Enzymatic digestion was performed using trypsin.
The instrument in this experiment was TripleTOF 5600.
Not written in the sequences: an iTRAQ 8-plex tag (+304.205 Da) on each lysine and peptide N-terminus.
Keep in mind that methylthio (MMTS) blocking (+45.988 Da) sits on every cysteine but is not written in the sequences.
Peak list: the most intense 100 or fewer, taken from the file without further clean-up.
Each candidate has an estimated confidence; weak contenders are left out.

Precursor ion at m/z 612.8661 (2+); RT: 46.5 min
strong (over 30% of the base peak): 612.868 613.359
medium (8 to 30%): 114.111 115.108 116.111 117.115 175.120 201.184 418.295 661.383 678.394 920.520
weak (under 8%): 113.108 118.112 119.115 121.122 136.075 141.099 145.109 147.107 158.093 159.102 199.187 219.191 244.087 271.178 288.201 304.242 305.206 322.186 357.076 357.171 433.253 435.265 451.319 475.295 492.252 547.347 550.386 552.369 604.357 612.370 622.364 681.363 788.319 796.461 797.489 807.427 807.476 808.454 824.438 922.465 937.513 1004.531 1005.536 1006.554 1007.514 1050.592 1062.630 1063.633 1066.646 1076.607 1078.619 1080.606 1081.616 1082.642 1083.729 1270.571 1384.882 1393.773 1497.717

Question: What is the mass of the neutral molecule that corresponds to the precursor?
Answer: That works out to 1223.718 Da: (m/z − 1.00728) × 2.

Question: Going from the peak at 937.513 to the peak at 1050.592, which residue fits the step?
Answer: The separation is 113.079, consistent with leucine or isoleucine (L/I) at residue mass 113.084.

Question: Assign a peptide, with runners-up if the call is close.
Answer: IENYLLR
Confidence in the match: 95%

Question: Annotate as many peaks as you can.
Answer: parent(2+) = 612.868; b5-17 = 920.520; y1 = 175.120; tag reporter = 117.115; b1 = 418.295; tag reporter = 115.108; tag reporter = 116.111; b3 = 661.383; tag reporter = 114.111; y5 = 678.394; y6 = 807.427; tag reporter = 118.112; tag reporter = 121.122; tag reporter = 119.115; b4 = 824.438; immonium Y = 136.075; b2 = 547.347; b5 = 937.513; tag reporter = 113.108; y1-17 = 158.093; y2-17 = 271.178; y2 = 288.201; parent-17(2+) = 604.357; b6 = 1050.592